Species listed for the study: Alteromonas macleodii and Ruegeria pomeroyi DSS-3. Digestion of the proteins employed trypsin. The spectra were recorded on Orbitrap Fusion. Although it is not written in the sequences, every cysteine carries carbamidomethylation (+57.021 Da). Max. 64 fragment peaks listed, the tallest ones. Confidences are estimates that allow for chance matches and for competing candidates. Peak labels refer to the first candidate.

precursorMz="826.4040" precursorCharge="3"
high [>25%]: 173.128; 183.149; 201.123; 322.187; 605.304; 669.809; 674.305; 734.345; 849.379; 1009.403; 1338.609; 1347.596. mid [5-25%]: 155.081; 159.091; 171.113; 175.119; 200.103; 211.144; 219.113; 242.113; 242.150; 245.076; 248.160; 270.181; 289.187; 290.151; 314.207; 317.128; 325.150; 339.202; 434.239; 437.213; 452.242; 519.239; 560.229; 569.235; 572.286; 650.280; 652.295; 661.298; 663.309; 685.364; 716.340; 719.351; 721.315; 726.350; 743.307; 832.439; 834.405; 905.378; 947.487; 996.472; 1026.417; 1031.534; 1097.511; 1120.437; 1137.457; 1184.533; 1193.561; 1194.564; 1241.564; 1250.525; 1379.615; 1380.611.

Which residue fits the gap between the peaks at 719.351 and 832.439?
The observed gap, 113.088, agrees with the residue mass of leucine or isoleucine (L/I), 113.084.

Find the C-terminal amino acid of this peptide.
Arginine (R)

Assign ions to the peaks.
y1+ 175.12, y2+ 322.19, y3+ 437.21, y5+ 605.30, y6+ 734.35, y7+ 849.38, y8+ 1009.40, y9+ 1137.46, y9++ 569.24, y11+ 1347.60, y11++ 674.31, b2+ 219.11, b3+ 290.15, b7+ 719.35, b8+ 832.44, b11+ 1031.53, y6-H2O+ 716.34, y9-NH3+ 1120.44, y9-H2O++ 560.23, int. LG 171.11, int. PL-CO 183.15, int. AAG 200.10, int. PL 211.14, int. QI 242.15, int. DE 245.08, int. GMQ 317.13, int. PLQ 339.20, int. PLQCDE 743.31

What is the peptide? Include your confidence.
FAALGMQIAAGVPLQCDEPADFR
Est. probability: 99%
Apparently also in the isolation window: TVLPGSTFWNDWTK/2 at m/z 826.41, with b2+ 201.12, y2+ 248.16, b3+ 314.21, y3+ 434.24, y5+ 663.31, y8+ 1097.51, y9+ 1184.53, y10+ 1241.56, y11+ 1338.61